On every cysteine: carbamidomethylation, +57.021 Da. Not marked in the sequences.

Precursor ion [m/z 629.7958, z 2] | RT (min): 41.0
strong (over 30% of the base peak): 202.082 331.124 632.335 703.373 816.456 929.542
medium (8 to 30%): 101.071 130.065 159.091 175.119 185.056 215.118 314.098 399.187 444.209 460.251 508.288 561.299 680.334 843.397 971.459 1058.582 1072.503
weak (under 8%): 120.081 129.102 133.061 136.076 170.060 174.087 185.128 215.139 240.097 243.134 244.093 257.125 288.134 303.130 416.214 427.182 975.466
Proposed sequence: WTQYGDSVFR (confidence 99%)
Modified residues: none
Chemical formula: C58H79N15O17
Calculated mass: 1257.5778 Da
Precursor mass error: -0.6 ppm
Share of listed intensity explained: 19%
Source protein: Proline--tRNA ligase (proS, P9WFT9)
Residues: 88-97
Species: Mycobacterium tuberculosis
Observed mass: 1257.577 Da
Order not fixed by the main ion series: G5-D6, S7-F9
Interpreted peaks: y1 = 175.119, y4 = 508.288, y6 = 680.334, y7 = 843.397, y8 = 971.459, y9 = 1072.503, b2 = 288.134, imm Q = 101.071, imm F = 120.081, imm Y = 136.076, imm W = 159.091
Looks chimeric with: SNEILAATGIDR, charge 2, m/z 630.33; its peaks: b2 = 202.082, b3 = 331.124, b4 = 444.209, y4 = 460.251, y5 = 561.299, y6 = 632.335, y7 = 703.373, y8 = 816.456, y9 = 929.542, y10 = 1058.582

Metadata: Organisms in this study: Homo sapiens and Mycobacterium tuberculosis H37Rv. Proof-of-concept study testing whether pulmonary tuberculosis can be diagnosed from exhaled breath condensate (EBC) by detecting Mycobacterium tuberculosis lipids, lipoarabinomannan and proteins. Label-free proteomics compared individual EBCs from smear-positive adult TB patients and culture- or smear-positive children with healthy adults, healthy children and adults with bacterial pneumonia, and followed some children during anti-TB treatment. Proteolytic enzyme: trypsin. Acquired on Q Exactive HF-X.